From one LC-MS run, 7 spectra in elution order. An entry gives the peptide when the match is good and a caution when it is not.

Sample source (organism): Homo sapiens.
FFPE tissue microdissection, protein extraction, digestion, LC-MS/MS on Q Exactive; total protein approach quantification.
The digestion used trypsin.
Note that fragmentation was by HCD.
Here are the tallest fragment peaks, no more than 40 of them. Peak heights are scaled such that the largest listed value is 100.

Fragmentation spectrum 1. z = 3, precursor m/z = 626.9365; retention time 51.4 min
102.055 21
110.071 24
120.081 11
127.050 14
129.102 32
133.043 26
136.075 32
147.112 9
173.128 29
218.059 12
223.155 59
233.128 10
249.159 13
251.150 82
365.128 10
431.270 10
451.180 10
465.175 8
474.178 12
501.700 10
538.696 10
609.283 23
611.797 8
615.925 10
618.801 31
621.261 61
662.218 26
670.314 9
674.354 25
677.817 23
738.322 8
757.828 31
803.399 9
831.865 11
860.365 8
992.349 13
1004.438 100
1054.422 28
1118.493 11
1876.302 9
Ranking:
- C(cam)GFC(cam)HVGEEENEARGK | near certain
Peak annotations: 102.055 [immonium E] | 110.071 [immonium H] | 120.081 [immonium F] | 129.102 [y1-H2O] | 133.043 [a1] | 147.112 [y1] | 218.059 [b2] | 365.128 [b3] | 431.270 [y4] | 465.175 [b8-H2O^2+] | 474.178 [b8^2+] | 538.696 [b9^2+] | 609.283 [y11^2+] | 621.261 [p-NH3^3+] | 662.218 [b5] | 674.354 [y6] | 677.817 [y12^2+] | 757.828 [y13^2+] | 803.399 [y7] | 1118.493 [y10]

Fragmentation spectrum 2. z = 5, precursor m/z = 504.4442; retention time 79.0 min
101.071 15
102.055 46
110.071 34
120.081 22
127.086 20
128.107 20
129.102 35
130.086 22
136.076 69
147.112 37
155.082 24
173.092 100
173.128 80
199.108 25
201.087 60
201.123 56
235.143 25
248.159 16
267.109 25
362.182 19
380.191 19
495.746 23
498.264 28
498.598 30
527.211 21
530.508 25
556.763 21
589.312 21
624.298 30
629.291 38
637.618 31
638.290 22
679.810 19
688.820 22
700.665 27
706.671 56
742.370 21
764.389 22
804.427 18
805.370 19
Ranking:
- AEVTPSQHGNRTFSYTLEDHTK | very likely
Peak annotations: 101.071 [immonium Q] | 102.055 [immonium E] | 110.071 [immonium H] | 120.081 [immonium F] | 129.102 [y1-H2O] | 130.086 [y1-NH3] | 136.076 [immonium Y] | 147.112 [y1] | 173.092 [a2] | 201.087 [b2] | 248.159 [y2] | 498.264 [b5] | 629.291 [y5] | 706.671 [y18^3+] | 742.370 [y6]

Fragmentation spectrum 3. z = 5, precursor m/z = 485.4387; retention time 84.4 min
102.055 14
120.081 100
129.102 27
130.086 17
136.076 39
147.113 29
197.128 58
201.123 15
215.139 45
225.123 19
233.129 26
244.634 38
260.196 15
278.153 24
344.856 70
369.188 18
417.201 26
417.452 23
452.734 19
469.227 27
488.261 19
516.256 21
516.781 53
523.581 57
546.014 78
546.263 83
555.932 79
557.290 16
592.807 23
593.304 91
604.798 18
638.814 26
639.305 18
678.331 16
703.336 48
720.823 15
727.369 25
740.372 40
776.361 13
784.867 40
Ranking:
- ELPRDFPYEEDSRPRSQSSK | very likely
Peak annotations: 102.055 [a1] | 120.081 [immonium F] | 129.102 [y1-H2O] | 130.086 [y1-NH3] | 136.076 [immonium Y] | 147.113 [y1] | 215.139 [a2] | 225.123 [y4^2+] | 344.856 [y9^3+] | 369.188 [internal-PRD] | 469.227 [y12^3+] | 516.256 [internal-PRDF] | 516.781 [y9^2+] | 523.581 [y13^3+] | 555.932 [y14^3+] | 593.304 [b5-H2O] | 638.814 [y11^2+] | 703.336 [y12^2+] | 740.372 [b6-H2O] | 776.361 [y13-NH3^2+] | 784.867 [y13^2+]

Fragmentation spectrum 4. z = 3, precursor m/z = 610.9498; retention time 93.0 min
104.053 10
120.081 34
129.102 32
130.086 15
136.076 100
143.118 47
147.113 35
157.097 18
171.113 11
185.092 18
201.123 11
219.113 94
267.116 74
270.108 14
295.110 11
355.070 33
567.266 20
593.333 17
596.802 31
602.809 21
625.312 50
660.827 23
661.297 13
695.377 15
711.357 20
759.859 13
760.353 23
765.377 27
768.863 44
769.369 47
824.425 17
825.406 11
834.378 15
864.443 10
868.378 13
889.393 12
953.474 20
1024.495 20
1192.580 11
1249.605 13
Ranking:
- YMDTAGPAAEEFSSRAK | near certain
Peak annotations: 104.053 [immonium M] | 120.081 [immonium F] | 129.102 [y1-H2O] | 130.086 [y1-NH3] | 136.076 [immonium Y] | 147.113 [y1] | 201.123 [y2-NH3] | 267.116 [a2] | 295.110 [b2] | 596.802 [y11^2+] | 625.312 [y12^2+] | 660.827 [y13^2+] | 695.377 [y6] | 711.357 [y14^2+] | 759.859 [y15-H2O^2+] | 760.353 [y15-NH3^2+] | 768.863 [y15^2+] | 769.369 [y15^2+ 13C] | 824.425 [y7] | 834.378 [y16^2+] | 953.474 [y8] | 1024.495 [y9] | 1192.580 [y11] | 1249.605 [y12]

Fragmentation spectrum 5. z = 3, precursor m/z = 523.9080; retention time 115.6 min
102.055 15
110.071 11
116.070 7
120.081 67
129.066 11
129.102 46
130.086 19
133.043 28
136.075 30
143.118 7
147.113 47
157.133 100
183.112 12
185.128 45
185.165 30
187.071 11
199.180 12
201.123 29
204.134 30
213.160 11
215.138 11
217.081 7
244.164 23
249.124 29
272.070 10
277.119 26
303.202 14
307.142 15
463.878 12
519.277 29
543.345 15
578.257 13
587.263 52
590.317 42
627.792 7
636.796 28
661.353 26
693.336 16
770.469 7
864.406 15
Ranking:
- ALEC(cam)FC(cam)QAASEVGK | near certain
Peak annotations: 102.055 [immonium E] | 120.081 [immonium F] | 129.102 [y1-H2O] | 130.086 [y1-NH3] | 133.043 [immonium C(cam)] | 147.113 [y1] | 157.133 [a2] | 185.128 [b2] | 204.134 [y2] | 217.081 [internal-SE] | 303.202 [y3] | 519.277 [y5] | 590.317 [y6] | 661.353 [y7]

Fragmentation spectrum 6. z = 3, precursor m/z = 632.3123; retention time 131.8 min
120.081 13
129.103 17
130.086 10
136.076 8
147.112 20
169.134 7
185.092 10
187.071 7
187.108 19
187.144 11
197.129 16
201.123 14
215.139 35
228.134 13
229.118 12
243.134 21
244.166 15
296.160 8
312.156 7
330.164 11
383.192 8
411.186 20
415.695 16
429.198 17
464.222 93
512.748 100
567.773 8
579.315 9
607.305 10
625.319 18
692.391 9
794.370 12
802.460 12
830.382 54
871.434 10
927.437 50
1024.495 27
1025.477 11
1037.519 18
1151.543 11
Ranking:
- ELADITLDPPPNC(cam)SAGPK | very likely
Peak annotations: 129.103 [y1-H2O] | 130.086 [y1-NH3] | 147.112 [y1] | 187.071 [internal-AD] | 201.123 [internal-DI-CO] | 215.139 [a2] | 229.118 [internal-DI] | 243.134 [b2] | 244.166 [y2] | 296.160 [b3-H2O] | 312.156 [internal-DIT-H2O] | 330.164 [internal-DIT] | 411.186 [b4-H2O] | 415.695 [y8^2+] | 429.198 [b4] | 464.222 [y9^2+] | 512.748 [y10^2+] | 625.319 [b6-H2O] | 830.382 [y8] | 871.434 [b8] | 927.437 [y9] | 1024.495 [y10]

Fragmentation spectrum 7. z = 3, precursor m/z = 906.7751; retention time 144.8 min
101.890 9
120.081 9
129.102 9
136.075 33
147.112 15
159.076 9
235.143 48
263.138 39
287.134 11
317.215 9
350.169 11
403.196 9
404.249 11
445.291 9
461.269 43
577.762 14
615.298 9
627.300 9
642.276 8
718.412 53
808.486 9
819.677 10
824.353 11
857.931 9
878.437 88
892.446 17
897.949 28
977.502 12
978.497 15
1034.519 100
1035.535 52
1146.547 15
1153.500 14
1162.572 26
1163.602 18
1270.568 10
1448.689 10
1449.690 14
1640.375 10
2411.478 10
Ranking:
- VYSAN(deam)GFTTQTVGASAQGVC(cam)GTVGSGIK | likely
- VYSANGFTTQ(deam)TVGASAQGVC(cam)GTVGSGIK | long shot
Peak annotations (best match): 120.081 [immonium F] | 129.102 [y1-H2O] | 136.075 [immonium Y] | 147.112 [y1] | 159.076 [internal-SA] | 235.143 [a2] | 263.138 [b2] | 287.134 [internal-SAQ] | 317.215 [y3] | 350.169 [b3] | 403.196 [b4-H2O] | 404.249 [y4] | 461.269 [y5] | 718.412 [y8] | 824.353 [b8-NH3] | 878.437 [y9] | 977.502 [y10] | 1034.519 [y11] | 1153.500 [b11-H2O] | 1162.572 [y12] | 1270.568 [b12] | 1448.689 [y16] | 1449.690 [y16 13C]